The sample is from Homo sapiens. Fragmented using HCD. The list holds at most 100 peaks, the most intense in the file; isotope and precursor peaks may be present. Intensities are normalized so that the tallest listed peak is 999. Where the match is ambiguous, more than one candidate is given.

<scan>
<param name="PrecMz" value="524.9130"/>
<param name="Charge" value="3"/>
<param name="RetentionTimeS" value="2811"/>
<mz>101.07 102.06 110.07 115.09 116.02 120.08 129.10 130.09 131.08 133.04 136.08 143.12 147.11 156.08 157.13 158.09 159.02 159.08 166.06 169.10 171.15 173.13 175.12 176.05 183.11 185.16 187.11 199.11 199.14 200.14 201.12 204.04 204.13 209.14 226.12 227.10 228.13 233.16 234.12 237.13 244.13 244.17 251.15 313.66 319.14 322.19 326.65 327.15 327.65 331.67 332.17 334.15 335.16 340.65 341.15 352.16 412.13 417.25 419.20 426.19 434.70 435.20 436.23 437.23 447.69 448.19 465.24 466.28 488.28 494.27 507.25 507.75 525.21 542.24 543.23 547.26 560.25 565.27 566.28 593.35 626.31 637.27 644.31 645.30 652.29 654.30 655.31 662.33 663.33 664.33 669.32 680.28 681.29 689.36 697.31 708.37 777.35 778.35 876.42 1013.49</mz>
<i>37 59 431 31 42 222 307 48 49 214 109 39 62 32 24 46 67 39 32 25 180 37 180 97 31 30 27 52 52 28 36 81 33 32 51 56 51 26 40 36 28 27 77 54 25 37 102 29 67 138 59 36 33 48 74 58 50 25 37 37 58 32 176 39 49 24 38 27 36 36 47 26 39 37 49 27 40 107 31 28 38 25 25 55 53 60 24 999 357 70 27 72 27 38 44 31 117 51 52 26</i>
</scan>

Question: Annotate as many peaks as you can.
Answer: y1 at 175.12, y2 at 322.19, y3 at 436.23, y4 at 565.27, y5 at 662.33, y5++ at 331.67, y6 at 777.35, y7 at 876.42, y8 at 1013.49, y8++ at 507.25, b1 at 204.04, b4 at 560.25, b5 at 697.31, y1-NH3 at 158.09, y3-NH3 at 419.20, y4-H2O at 547.26, y5-H2O at 644.31, y5-NH3 at 645.30, b4-H2O at 542.24, b4-NH3 at 543.23, b5-NH3 at 680.28, b5-NH3++ at 340.65, b7-NH3++ at 447.69, a1 at 176.05, internal PE-CO at 199.11, internal HV-CO at 209.14, internal PE at 227.10, internal HV at 237.13, internal DK at 244.13, internal LH at 251.15, internal PEN at 341.15, internal HVD at 352.16, internal LHVD at 465.24, internal DKLH at 494.27, imm(E) at 102.06, imm(H) at 110.07, imm(F) at 120.08, imm(C(cam)) at 133.04, y5++ isotope at 332.17, y3 isotope at 437.23, b7-NH3++ isotope at 448.19, y8++ isotope at 507.75, y4 isotope at 566.28, y5 isotope at 663.33, y5 2nd isotope at 664.33, b5-NH3 isotope at 681.29, y6 isotope at 778.35

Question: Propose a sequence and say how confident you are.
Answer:
  [Carbamyl]-C[Carbamidomethyl]DKLHVDPENFR: 0.99

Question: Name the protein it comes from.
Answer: Hemoglobin subunit delta (HBD, P02042), residues 94 to 105 (not unique: other genes encoding it, 1).

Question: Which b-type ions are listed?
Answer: b1, b4 and b5.

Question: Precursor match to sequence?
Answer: That is an error of +1.3 ppm, since the calculated m/z is 524.9123.

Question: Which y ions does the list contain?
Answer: y1, y2, y3, y4, y5, y6, y7 and y8.